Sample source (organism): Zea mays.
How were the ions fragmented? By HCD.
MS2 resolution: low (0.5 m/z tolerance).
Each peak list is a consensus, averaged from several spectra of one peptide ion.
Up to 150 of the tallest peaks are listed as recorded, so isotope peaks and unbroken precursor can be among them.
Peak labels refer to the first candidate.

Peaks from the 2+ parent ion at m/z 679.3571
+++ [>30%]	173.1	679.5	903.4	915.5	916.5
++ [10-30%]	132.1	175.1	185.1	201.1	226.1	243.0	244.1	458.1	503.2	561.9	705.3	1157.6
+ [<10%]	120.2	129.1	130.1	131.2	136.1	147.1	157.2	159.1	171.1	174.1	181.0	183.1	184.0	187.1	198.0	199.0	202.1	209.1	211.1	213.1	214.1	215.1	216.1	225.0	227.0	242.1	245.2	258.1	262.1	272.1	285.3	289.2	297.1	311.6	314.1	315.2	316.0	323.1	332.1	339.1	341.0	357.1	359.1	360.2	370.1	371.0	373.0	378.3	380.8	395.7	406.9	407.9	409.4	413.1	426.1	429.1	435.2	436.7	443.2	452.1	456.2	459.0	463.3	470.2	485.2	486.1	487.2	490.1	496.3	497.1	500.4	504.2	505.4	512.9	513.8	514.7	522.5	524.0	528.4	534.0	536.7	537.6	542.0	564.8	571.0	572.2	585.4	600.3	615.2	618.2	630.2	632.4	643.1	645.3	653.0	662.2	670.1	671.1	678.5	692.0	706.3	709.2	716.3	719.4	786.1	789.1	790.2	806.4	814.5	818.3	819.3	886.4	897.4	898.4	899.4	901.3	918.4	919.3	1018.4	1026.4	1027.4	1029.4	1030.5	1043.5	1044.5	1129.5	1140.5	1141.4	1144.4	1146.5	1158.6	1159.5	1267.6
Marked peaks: y(1) +R at 175.1, y(2) +N at 289.2, y(4) +TI at 503.2, y(5) +D at 618.2, y(6) +S at 705.3, y(7) +L at 818.3, y(8) +P at 915.5, y(8)(2+) at 458.1, y(9) +Q at 1043.5, y(10) +N at 1157.6, b(2) +TV at 201.1, b(3) +N at 315.2, b(4) +Q at 443.2, y(2)-NH3 at 272.1, y(4)-H2O at 485.2, y(5)-H2O at 600.3, y(9)-NH3 at 1026.4, y(10)-NH3 at 1140.5, b(2)-H2O at 183.1, b(3)-H2O at 297.1, b(4)-NH3 at 426.1, a(2) at 173.1, y(6) M+1 at 706.3, y(7) M+1 at 819.3, y(8) M+1 at 916.5, y(9)-NH3 M+1 at 1027.4, y(10)-NH3 M+1 at 1141.4, y(10) M+1 at 1158.6
Best candidate: TVNQPLSDTINR, probability 99%
Elemental formula: C56H96N18O21
Calculated monoisotopic mass: 1356.6997 Da
Explained intensity: 37%
Backbone bonds with an ion: 9 of 11